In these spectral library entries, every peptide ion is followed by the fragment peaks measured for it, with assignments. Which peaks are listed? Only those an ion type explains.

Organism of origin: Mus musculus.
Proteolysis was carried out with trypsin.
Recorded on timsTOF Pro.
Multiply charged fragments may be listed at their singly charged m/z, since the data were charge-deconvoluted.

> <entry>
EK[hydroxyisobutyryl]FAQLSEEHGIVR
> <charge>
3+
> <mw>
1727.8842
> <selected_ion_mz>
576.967
m/z	relative abundance	ion
316.184	2	a2
326.172	8	b2-H2O
344.179	2	b2
347.168	2	int. FAQ
444.295	3	y4
455.230	2	y8-NH3++
473.240	7	b3-H2O
491.251	2	b3
544.276	4	b4-H2O
561.301	3	int. K[hydroxyisobutyryl]FAQ
581.352	5	y5
672.332	2	b5-H2O
690.346	2	b5
710.391	3	y6
785.415	1	b6-H2O
803.426	1	b6
839.439	5	y7
926.467	17	y8
1039.551	20	y9
1150.587	11	y10-NH3
1167.614	19	y10
1238.646	35	y11
1368.695	7	y12-NH3
1385.715	95	y12
1599.854	6	y13
1728.890	100	prec
//
Probability correct: 90%

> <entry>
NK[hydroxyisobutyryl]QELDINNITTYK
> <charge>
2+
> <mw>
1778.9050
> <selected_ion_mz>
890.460
m/z	relative abundance	ion
329.182	3	b2
512.270	5	y4
569.255	2	b4-NH3
586.284	5	b4
699.370	2	b5
739.398	2	y6
853.444	9	y7
966.518	2	y8
1081.554	5	y9
1194.634	1	y10
1323.671	2	y11
1451.749	2	y12
1665.856	5	y13
1779.907	100	prec
//
Probability correct: 90%